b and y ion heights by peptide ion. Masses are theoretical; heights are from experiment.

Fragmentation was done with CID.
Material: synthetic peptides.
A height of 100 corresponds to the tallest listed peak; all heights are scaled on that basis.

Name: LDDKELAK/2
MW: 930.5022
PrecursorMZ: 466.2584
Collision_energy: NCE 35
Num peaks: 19
147.113 7 y1
218.150 6 y2
229.118 13 b2
230.642 1 y4^2
294.689 7 y5^2
331.234 10 y3
344.145 10 b3
352.203 100 y6^2
357.687 3 b6^2
393.206 4 b7^2
409.716 30 y7^2
460.277 27 y4
472.240 3 b4
588.372 11 y5
601.283 8 b5
703.398 38 y6
714.367 7 b6
785.404 23 b7
818.425 17 y7

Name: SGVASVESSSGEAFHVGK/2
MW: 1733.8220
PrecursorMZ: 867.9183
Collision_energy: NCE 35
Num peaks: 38
303.203 10 y3
315.166 4 b4
402.198 5 b5
440.262 22 y4
466.235 2 y9^2
501.267 5 b6
553.267 2 y11^2
587.330 19 y5
617.789 4 y12^2
630.309 7 b7
658.367 29 y6
667.323 5 y13^2
710.839 23 y14^2
716.821 2 b15^2
717.341 6 b8
746.357 35 y15^2
766.355 2 b16^2
787.410 12 y7
794.866 4 b17^2
795.892 7 y16^2
804.373 8 b9
824.402 3 y17^2
844.431 41 y8
891.405 3 b10
931.463 44 y9
948.427 2 b11
1018.495 44 y10
1077.469 8 b12
1105.527 87 y11
1148.507 8 b13
1234.570 100 y12
1295.575 10 b14
1333.638 26 y13
1420.670 20 y14
1432.634 22 b15
1491.707 5 y15
1531.702 38 b16
1588.724 3 b17

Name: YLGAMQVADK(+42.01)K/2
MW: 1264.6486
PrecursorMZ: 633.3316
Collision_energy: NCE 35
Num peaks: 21
277.155 16 b2
317.218 22 y2
334.176 10 b3
405.213 8 b4
431.229 2 y7^2
432.245 21 y3
495.258 8 y9^2
503.282 33 y4
536.254 10 b5
551.800 10 y10^2
602.351 21 y5
664.312 7 b6
730.409 24 y6
763.381 16 b7
834.418 14 b8
861.450 39 y7
932.487 9 y8
949.445 17 b9
989.508 100 y9
1102.593 2 y10
1119.550 7 b10

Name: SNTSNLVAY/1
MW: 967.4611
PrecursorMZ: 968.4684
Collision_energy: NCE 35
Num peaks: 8
303.130 3 b3
504.205 3 b5
579.314 2 y5
617.289 41 b6
666.346 2 y6
716.357 93 b7
767.393 5 y7
787.394 100 b8

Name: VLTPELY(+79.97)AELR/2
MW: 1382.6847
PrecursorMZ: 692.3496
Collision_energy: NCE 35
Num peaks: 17
213.160 2 b2
288.203 4 y2
314.207 9 b3
488.283 2 y4
535.750 100 y8^2
540.303 1 b5
586.273 59 y9^2
642.815 3 y10^2
653.387 2 b6
731.312 4 y5
844.396 4 y6
896.417 1 b7
973.439 1 y7
1070.492 40 y8
1096.496 2 b9
1171.539 10 y9
1209.580 1 b10

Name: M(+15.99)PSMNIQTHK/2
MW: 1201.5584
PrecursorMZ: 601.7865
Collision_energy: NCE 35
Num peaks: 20
245.095 24 b2
284.172 9 y2
332.127 6 b3
370.706 3 y6^2
385.219 21 y3
436.226 6 y7^2
463.168 9 b4
479.742 100 y8^2
513.278 30 y4
528.734 45 b9^2
577.211 21 b5
626.362 18 y5
690.295 9 b6
740.405 30 y6
818.354 12 b7
871.445 30 y7
919.401 6 b8
958.477 42 y8
1055.530 21 y9
1056.460 27 b9

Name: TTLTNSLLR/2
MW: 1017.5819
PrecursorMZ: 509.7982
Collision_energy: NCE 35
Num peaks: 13
175.119 13 y1
203.103 23 b2
288.203 13 y2
316.187 3 b3
401.287 10 y3
408.751 37 y7^2
417.234 13 b4
459.274 3 y8^2
488.319 13 y4
602.362 27 y5
703.410 67 y6
816.494 100 y7
844.477 3 b8

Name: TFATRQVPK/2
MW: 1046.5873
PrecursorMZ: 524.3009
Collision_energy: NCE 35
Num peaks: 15
244.166 38 y2
249.123 5 b2
320.160 1 b3
343.234 2 y3
353.188 1 b6^2
400.243 11 y7^2
402.722 2 b7^2
451.248 2 b8^2
473.777 6 y8^2
577.309 2 b5
627.394 2 y5
705.368 4 b6
728.441 5 y6
799.478 19 y7
804.436 100 b7

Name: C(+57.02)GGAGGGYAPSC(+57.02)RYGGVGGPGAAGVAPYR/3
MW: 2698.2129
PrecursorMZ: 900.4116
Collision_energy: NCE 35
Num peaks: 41
275.081 1 b3
346.118 2 b4
435.235 3 y3
479.759 2 y10^2
506.272 5 y4
508.270 1 y11^2
614.825 1 y14^2
643.336 1 y15^2
662.362 14 y6
680.246 3 b8
707.785 1 b14^2
733.399 23 y7
736.296 2 b15^2
751.283 8 b9
764.806 1 b16^2
802.918 1 y17^2
804.436 3 y8
814.341 11 b17^2
842.851 5 b18^2
871.362 8 b19^2
882.934 5 y18^2
926.450 3 y19^2
948.399 1 b21^2
958.510 7 y10
974.976 100 y20^2
983.918 5 b22^2
1010.495 47 y21^2
1015.532 3 y11
1019.436 6 b23^2
1072.553 10 y12
1092.026 13 y22^2
1097.481 6 b25^2
1120.537 15 y23^2
1133.000 5 b26^2
1149.048 17 y24^2
1171.622 1 y13
1177.558 39 y25^2
1213.077 7 y26^2
1228.643 2 y14
1241.588 5 y27^2
1285.665 2 y15